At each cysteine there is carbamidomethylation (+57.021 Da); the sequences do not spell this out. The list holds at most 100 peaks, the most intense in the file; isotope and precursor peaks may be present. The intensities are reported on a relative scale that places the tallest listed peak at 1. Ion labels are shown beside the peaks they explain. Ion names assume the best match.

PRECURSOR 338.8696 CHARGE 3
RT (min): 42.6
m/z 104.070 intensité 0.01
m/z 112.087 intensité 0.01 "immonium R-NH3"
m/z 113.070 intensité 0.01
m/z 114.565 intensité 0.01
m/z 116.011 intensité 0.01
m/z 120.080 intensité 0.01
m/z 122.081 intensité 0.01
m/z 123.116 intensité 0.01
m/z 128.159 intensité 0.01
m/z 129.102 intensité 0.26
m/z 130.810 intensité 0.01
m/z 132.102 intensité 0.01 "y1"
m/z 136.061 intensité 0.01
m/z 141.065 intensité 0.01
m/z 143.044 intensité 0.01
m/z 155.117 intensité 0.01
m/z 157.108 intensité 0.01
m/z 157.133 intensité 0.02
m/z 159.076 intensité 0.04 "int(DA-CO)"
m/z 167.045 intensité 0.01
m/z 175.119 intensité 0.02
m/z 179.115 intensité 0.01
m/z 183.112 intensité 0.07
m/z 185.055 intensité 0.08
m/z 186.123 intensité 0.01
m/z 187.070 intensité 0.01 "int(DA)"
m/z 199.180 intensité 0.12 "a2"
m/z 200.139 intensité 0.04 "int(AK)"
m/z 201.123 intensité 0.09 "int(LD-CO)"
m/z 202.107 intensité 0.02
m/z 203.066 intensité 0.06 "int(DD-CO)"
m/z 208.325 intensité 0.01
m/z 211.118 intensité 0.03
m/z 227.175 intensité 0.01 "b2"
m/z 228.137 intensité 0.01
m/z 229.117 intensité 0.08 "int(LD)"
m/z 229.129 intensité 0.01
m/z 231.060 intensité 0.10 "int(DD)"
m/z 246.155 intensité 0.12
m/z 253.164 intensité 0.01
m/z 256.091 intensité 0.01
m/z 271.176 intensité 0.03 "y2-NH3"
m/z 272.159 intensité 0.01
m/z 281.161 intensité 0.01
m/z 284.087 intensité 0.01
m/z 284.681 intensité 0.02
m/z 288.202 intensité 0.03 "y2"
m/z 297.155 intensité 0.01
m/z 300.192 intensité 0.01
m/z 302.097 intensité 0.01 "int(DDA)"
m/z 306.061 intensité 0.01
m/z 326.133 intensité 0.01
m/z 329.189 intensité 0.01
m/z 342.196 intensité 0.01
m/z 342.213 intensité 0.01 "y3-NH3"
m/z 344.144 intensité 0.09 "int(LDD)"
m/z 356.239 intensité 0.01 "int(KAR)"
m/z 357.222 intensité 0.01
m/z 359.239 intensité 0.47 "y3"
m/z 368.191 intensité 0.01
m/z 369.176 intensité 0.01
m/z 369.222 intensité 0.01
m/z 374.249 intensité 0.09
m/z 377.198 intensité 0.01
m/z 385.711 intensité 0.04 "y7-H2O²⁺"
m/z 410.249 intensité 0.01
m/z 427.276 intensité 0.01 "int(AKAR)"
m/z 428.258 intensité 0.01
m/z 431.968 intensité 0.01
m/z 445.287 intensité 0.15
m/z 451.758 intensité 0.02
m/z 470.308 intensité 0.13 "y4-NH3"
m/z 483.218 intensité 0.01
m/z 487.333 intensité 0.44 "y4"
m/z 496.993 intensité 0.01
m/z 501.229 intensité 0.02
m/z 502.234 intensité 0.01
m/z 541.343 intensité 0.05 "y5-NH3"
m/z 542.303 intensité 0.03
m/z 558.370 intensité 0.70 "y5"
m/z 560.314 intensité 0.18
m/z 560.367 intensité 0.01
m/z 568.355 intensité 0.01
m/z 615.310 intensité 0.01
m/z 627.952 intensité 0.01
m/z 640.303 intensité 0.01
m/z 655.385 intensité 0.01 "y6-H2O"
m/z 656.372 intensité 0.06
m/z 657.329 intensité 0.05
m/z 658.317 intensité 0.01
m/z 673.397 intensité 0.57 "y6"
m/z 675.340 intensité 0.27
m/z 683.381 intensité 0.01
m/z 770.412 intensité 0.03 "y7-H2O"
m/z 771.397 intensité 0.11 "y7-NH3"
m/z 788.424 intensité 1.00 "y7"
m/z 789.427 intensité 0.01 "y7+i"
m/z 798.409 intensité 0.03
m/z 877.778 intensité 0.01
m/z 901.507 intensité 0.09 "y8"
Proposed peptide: LLDDAKARL (99%)
Molecular formula: C44H79N13O14; Theoretical neutral mass: 1013.5869 Da; Mass error: +0.0 ppm; Share of listed intensity explained: 71%; From protein: Peroxisomal coenzyme A diphosphatase NUDT7 (NUDT7, P0C024); Protein positions: 15-23; Observed mass: 1013.587 Da; Residues the ladder does not order: none

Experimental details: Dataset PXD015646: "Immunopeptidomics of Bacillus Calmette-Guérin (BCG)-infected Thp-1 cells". The sample: organism: Homo sapiens infected with Mycobacterium bovis BCG; strain: THP-1; material: macrophage-like cells (PMA-differentiated); treatment: infection with BCG-GFP; extract: HLA class I-bound peptides (W6/32 immunoprecipitation); fraction: pooled even HPLC fractions. Protease: none. The instrument in this experiment was Orbitrap Fusion Lumos.